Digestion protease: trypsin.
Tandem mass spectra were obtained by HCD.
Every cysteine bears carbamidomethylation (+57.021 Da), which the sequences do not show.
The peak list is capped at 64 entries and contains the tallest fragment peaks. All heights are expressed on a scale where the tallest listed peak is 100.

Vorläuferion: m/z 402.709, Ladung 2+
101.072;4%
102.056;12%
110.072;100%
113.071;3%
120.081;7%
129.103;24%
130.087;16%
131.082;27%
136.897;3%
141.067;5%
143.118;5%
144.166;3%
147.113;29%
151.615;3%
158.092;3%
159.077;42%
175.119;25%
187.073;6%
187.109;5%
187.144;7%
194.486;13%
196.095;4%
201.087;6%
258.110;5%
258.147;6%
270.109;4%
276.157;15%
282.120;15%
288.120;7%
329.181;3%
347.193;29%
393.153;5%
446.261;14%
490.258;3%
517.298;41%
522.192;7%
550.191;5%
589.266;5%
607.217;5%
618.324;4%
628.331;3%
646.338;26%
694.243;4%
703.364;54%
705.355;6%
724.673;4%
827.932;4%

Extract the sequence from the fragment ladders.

The precursor m/z of 402.709 at charge 2+ translates to a neutral mass of 803.403 Da.

y series from the C-terminal end, starting value H2O + H+ (19.018):
y1 147.113: +128.095 = K
y2 276.157: +129.044 = E
y3 347.193: +71.036 = A
y4 446.261: +99.068 = V
y5 517.298: +71.037 = A
y6 646.338: +129.040 = E
y7 703.364: +57.026 = G
From the last y ion to the whole peptide (MH+): 101.05 = T

Start at 1.007 (a proton) and follow the b series from the N-terminus:
b2 159.077: +158.070 = a gap that may be A + S, or G + T (this step gives no order)
b3 288.120: +129.043 = E

The spectrum is assigned to TGEAVAEK, calculated mass 803.402 Da.

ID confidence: secure, 99%
Assigned peaks: 102.056: imm(E), 129.103: y(1)-H2O, 130.087: y(1)-NH3, 131.082: a(2), 141.067: b(2)-H2O, 147.113: y(1), 159.077: b(2), 187.073: internal-GE, 201.087: internal-EA, 258.110: internal-GEA, 258.147: y(2)-H2O, 270.109: b(3)-H2O, 276.157: y(2), 288.120: b(3), 329.181: y(3)-H2O, 347.193: y(3), 446.261: y(4), 517.298: y(5), 628.331: y(6)-H2O, 646.338: y(6), 703.364: y(7)